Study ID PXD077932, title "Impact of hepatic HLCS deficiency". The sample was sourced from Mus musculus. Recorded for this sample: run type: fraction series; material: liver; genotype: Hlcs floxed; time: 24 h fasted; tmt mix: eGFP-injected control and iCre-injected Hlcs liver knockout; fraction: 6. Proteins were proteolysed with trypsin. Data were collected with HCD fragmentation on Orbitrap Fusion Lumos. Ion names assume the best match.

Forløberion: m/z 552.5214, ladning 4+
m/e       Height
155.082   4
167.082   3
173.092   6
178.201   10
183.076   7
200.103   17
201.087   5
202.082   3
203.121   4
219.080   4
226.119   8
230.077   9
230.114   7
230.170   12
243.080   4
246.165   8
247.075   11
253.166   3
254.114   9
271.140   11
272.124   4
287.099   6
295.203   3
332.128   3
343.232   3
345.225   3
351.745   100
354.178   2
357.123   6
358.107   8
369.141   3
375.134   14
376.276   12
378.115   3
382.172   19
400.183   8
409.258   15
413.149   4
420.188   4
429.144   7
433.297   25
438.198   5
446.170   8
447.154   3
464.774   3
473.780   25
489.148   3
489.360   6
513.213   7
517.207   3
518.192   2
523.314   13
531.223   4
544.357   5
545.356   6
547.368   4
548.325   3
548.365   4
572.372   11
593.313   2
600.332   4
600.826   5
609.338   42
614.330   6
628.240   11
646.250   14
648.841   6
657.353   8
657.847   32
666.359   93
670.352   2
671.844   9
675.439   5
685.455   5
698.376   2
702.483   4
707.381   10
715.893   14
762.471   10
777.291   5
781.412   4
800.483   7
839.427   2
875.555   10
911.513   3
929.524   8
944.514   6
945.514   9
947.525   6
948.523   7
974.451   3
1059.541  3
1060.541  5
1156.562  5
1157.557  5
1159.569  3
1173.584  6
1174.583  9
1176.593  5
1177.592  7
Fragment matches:
y1 +K(+229.16)	376.276
y2 +G	433.297
y3^2 +R	295.203
y4 +L	702.483
y4^2	351.745
y5^2 +D	409.258
y6^2 +E	473.780
y7^2 +V	523.314
y9^2 +DG	609.338
y10^2 +N	666.359
y11^2 +V	715.893
y12^2 +M	781.412
b2 +EA	201.087
b3 +A	272.124
b4 +Q	400.183
b5 +M	531.223
b6 +D	646.250
b7 +M	777.291
y3-17	572.372
y4-17	685.455
y4-17^2	343.232
y5-17	800.483
y6-17	929.524
y6-18^2	464.774
y9-18^2	600.332
y9-17^2	600.826
y10-18^2	657.353
y10-17^2	657.847
y11-17^2	707.381
b2-18	183.076
b3-18	254.114
b4-18	382.172
b5-18	513.213
b6-18	628.240
a2	173.092
AQ internal	200.103
ND-28 internal	202.082
MD-28 internal	219.080
ND internal	230.077
MD internal	247.075
AAQ internal	271.140
NDG internal	287.099
QMD internal	375.134
MDM internal	378.115
AQMD internal	446.170
intact tag	230.170
Best match: EAAQMDMVNDGVEDLRGK(+229.16) (0.99)
Calculated mass: 2206.0561 Da
Error: +0.2 ppm
Share of listed intensity explained: 70%
Backbone bonds with an ion: 15 of 17
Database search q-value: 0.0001
Protein match: Glutathione S-transferase P 1 (Gstp1, P19157)
Position in protein: 86-103
Precursor neutral mass: 2206.056 Da